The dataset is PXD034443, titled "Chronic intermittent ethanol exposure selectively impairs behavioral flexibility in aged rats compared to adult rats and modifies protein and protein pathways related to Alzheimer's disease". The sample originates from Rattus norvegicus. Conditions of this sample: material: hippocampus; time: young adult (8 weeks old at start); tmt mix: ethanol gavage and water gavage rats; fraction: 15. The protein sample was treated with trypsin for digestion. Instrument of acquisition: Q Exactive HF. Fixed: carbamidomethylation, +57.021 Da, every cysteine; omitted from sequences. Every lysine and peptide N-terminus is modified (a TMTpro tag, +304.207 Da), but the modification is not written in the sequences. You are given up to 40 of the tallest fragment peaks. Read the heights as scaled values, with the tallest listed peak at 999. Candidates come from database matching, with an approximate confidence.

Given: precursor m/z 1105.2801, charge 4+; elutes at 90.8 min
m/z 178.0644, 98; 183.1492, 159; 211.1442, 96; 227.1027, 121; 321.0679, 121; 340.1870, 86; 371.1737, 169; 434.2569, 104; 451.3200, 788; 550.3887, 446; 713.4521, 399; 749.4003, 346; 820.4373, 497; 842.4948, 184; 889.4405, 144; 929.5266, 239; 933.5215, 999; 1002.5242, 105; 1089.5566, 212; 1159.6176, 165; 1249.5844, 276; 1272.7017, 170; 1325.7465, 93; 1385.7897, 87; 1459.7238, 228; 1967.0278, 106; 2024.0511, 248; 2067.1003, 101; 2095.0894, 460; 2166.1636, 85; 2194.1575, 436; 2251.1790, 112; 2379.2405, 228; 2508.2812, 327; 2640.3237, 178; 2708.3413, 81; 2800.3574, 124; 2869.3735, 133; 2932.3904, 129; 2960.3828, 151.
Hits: {"ESIDALPEILVTEDHGAVGQEMCCPICCSEYVK": "99%"}
Modified residues: only the fixed ones; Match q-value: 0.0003; Measured neutral mass: 4417.091 Da
Labelled peaks: 451.3200 -> y1 | 550.3887 -> y2 | 713.4521 -> y3 | 842.4948 -> y4 | 929.5266 -> y5 | 1089.5566 -> y6 | 1249.5844 -> y7 | 1459.7238 -> y9 | 434.2569 -> b1 | 749.4003 -> b4 | 820.4373 -> b5 | 933.5215 -> b6 | 1159.6176 -> b8 | 1272.7017 -> b9 | 1385.7897 -> b10 | 1967.0278 -> b15 | 2024.0511 -> b16 | 2095.0894 -> b17 | 2194.1575 -> b18 | 2251.1790 -> b19 | 2379.2405 -> b20 | 2508.2812 -> b21 | 2067.1003 -> a17 | 2166.1636 -> a18 | 183.1492 -> internal LP-CO | 211.1442 -> internal LP | 227.1027 -> internal PE | 321.0679 -> internal CC | 340.1870 -> internal LPE | 371.1737 -> internal CPI